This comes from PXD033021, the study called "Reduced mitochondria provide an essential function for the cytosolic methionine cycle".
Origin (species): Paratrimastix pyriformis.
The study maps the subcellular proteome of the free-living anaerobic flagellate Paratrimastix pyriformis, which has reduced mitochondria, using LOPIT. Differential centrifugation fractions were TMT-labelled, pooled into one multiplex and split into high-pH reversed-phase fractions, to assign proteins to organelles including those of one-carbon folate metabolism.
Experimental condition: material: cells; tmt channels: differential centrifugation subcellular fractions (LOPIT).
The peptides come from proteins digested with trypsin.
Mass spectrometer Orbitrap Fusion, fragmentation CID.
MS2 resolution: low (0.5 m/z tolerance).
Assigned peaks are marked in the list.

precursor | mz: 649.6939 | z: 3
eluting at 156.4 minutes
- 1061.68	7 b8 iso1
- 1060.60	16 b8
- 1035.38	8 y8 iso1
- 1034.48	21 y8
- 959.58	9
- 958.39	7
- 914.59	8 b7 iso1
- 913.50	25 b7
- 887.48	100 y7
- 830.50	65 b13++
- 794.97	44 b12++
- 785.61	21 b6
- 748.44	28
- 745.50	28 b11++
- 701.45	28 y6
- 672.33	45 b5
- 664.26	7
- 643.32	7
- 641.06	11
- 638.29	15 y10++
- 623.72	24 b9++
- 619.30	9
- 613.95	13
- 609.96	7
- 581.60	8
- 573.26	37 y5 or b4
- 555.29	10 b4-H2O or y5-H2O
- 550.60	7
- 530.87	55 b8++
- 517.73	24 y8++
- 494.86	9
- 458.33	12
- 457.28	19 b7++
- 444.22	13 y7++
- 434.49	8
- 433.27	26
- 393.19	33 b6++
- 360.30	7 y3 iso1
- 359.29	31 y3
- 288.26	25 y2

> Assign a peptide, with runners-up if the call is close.
(+229.16)-NAASVLQFWQDVALR
Assignment confidence: 0.99
Also possible: nothing close

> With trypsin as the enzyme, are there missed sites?
No.

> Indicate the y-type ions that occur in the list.
y2, y3, y6, y7, y8 and y10.

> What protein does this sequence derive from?
Protein kinase domain-containing protein (PAPYR_478, A0ABQ8UTN7), residues 461 to 475.

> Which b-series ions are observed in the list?
b5, b6, b7, b8, b9, b11, b12 and b13.